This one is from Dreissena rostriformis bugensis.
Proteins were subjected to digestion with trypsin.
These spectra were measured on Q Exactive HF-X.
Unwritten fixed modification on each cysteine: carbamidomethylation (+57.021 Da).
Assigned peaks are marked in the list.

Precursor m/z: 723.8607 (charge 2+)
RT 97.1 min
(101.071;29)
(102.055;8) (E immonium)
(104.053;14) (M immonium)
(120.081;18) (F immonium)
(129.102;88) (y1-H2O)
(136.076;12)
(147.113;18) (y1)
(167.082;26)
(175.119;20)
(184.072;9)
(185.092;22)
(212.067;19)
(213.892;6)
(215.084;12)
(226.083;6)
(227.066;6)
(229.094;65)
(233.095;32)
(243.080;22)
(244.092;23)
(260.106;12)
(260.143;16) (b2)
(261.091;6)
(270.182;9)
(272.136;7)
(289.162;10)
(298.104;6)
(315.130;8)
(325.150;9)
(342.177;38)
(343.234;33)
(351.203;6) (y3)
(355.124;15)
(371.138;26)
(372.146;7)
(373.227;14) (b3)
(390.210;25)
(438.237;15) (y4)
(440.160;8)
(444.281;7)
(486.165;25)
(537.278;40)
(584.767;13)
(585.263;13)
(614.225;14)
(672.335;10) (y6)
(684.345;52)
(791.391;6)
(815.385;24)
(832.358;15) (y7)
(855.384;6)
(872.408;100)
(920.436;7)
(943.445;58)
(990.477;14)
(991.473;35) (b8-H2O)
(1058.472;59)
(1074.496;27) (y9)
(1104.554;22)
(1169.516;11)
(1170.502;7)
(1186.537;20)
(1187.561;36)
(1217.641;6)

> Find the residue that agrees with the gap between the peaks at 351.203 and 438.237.
The two peaks differ by 87.034; this matches serine (S), residue mass 87.032.

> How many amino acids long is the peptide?
12 residues in total.

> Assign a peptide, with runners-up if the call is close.
MKIELCSFSGFK
Probability correct: 99%
Next best: none
Probably co-isolated: NNLIAECWTPVK/2 at m/z 722.87, with 229.094: b2; 342.177: b3; 343.234: y3; 444.281: y4; 990.477: y8